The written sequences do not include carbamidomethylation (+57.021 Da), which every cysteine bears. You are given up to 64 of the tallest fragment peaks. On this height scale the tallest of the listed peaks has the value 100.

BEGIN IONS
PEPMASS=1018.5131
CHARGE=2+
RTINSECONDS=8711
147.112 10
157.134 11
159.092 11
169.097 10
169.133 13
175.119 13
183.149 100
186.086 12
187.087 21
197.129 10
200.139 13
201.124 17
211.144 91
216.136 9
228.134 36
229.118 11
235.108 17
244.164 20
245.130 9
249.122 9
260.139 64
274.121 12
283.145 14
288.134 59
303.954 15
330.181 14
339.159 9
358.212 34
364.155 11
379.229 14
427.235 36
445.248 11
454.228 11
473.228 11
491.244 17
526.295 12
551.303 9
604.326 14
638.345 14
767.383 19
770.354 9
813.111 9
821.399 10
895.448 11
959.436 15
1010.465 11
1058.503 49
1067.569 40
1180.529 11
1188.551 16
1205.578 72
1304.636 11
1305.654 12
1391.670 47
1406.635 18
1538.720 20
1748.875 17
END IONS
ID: TWPLFSVFYQYLEQSK
Confidence in the match: very strong, 99%
Close rivals: nothing close
Modifications: none
Chemical formula: C100H138N20O26
Monoisotopic mass: 2035.0091 Da
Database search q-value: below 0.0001
Source protein: DCN1-like protein 5 (DCUN1D5, Q9BTE7)
Residues: 173-188
Measured neutral mass: 2035.012 Da
Order taken from the database: T1-W2, P3-L4, E13-S15
Peak identities: [(147.112, "y1"), (159.092, "W immonium"), (216.136, "y2-H2O"), (260.139, "a2"), (288.134, "b2"), (358.212, "internal PLF"), (473.228, "y4-H2O"), (491.244, "y4"), (604.326, "y5"), (767.383, "y6"), (895.448, "y7"), (1058.503, "y8"), (1188.551, "y9-NH3"), (1205.578, "y9"), (1304.636, "y10"), (1391.670, "y11"), (1538.720, "y12"), (1748.875, "y14")]

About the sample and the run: Organism(s): Homo sapiens. The study asks how loss of the E3 ubiquitin ligase TRAF7, mutated in meningioma, rewires the proteome of primary meningeal cells. These shotgun proteome runs likely compare TRAF7 knockdown (shTRAF7) with GFP control knockdown (shGFP), in triplicate. Sample conditions: material: primary meningeal cells; extract: tryptic digest, total proteome. The digesting enzyme was trypsin. Which instrument? Q Exactive HF.